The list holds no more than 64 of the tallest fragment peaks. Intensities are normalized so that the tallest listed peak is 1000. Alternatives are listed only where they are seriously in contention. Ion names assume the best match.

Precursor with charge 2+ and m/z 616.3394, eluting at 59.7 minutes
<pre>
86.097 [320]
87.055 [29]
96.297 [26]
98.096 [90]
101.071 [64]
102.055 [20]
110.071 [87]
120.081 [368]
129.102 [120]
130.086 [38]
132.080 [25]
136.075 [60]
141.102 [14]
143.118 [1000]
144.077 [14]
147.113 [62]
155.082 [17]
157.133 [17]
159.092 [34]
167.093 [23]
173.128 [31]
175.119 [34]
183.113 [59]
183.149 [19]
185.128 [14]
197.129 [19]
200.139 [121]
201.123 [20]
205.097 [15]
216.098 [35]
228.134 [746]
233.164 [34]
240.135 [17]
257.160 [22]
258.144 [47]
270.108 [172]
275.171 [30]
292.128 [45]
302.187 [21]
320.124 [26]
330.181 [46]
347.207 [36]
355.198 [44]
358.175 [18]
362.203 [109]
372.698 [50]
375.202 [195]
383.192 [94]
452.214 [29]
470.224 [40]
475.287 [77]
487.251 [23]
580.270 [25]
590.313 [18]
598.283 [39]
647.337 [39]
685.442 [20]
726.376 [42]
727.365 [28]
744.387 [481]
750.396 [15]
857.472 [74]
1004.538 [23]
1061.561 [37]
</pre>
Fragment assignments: 143.118 -> a1; 228.134 -> b2; 744.387 -> y7; 120.081 -> immonium F; 86.097 -> immonium L/I; 375.202 -> b3; 270.108 -> PGD internal; 200.139 -> a2; 129.102 -> y1-H2O; 362.203 -> y3; 383.192 -> LPGD internal; 475.287 -> y4; 857.472 -> y8; 101.071 -> immonium Q; 147.113 -> y1; 183.113 -> LS-H2O internal; 372.698 -> y7++; 258.144 -> y2-NH3; 726.376 -> y7-H2O; 470.224 -> PGDLS internal; 647.337 -> y6; 598.283 -> PGDLSQ internal; 130.086 -> y1-NH3; 1061.561 -> y10; 347.207 -> a3; 216.098 -> SQ internal; 173.128 -> LS-CO internal; 275.171 -> y2; 727.365 -> y7-NH3; 1004.538 -> y9; 257.160 -> y2-H2O; 201.123 -> LS internal; 590.313 -> y5; 155.082 -> PG internal; 205.097 -> GF internal
First choice: [+57.0215]-LGFLPGDLSQK
Match confidence: 0.90
Calculated mass: 1230.6608 Da | Bond coverage: 10 of 10 | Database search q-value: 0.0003 | Protein match: PhoH-like protein (ybeZ, P0A9K5) | Protein's organism: Escherichia coli | Observed mass: 1230.664 Da | Order not shown by the fragments: none

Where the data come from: Species of origin: Escherichia coli. Peptides were generated by digestion with trypsin. MS/MS on Q Exactive, fragmentation by HCD.